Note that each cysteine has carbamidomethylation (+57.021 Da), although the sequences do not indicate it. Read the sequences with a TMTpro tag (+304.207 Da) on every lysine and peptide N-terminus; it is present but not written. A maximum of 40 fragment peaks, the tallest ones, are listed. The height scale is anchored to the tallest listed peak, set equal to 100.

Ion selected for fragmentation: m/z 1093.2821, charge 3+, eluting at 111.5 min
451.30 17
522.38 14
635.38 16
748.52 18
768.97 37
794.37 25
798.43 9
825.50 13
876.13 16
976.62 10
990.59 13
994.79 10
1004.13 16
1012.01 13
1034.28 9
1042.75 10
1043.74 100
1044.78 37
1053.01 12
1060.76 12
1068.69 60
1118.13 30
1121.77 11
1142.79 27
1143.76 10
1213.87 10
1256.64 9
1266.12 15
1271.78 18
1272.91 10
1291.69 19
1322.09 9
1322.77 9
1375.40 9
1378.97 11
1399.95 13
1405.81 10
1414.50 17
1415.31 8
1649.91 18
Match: DCLTPVMAVNMLTQQEVPVVILAK - 99%
Mods: only the fixed ones
Theoretical neutral mass: 3276.8145 Da
Precursor mass error: +3.0 ppm
Organism: Homo sapiens
Order taken from the database: D1-T4, P5-V6, M7-V9, P18-V20
Assignments:
451.30 17 y1
522.38 14 y2
635.38 16 y3
748.52 18 y4
768.97 37 b11++
794.37 25 b4
798.43 9 ?
825.50 13 b12++
876.13 16 b13++
976.62 10 ?
990.59 13 b6
994.79 10 ?
1004.13 16 b15++
1012.01 13 ?
1034.28 9 ?
1042.75 10 ?
1043.74 100 y7
1044.78 37 y7 iso1
1053.01 12 ?
1060.76 12 ?
1068.69 60 b16++
1118.13 30 b17++
1121.77 11 ?
1142.79 27 y8
1143.76 10 y8 iso1
1213.87 10 ?
1256.64 9 b20-H2O++
1266.12 15 b20++
1271.78 18 y9
1272.91 10 y9 iso1
1291.69 19 b9
1322.09 9 b21++
1322.77 9 ?
1375.40 9 ?
1378.97 11 b22++
1399.95 13 y10
1405.81 10 b10
1414.50 17 b23++
1415.31 8 ?
1649.91 18 b12

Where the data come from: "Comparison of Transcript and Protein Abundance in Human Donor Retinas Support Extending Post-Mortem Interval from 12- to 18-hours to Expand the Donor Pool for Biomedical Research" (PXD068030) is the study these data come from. Organism: Homo sapiens. Sample details: material: retina (macular punch inferior to fovea); mixed in multiplex: post-mortem interval 12 h and 18 h, 7 donors; fraction: high pH fraction 33% acetonitrile. The proteins underwent trypsin digestion. The mass spectrometer used was Orbitrap Eclipse, with CID as the fragmentation method. Expect fragment mass errors of up to 0.5 m/z.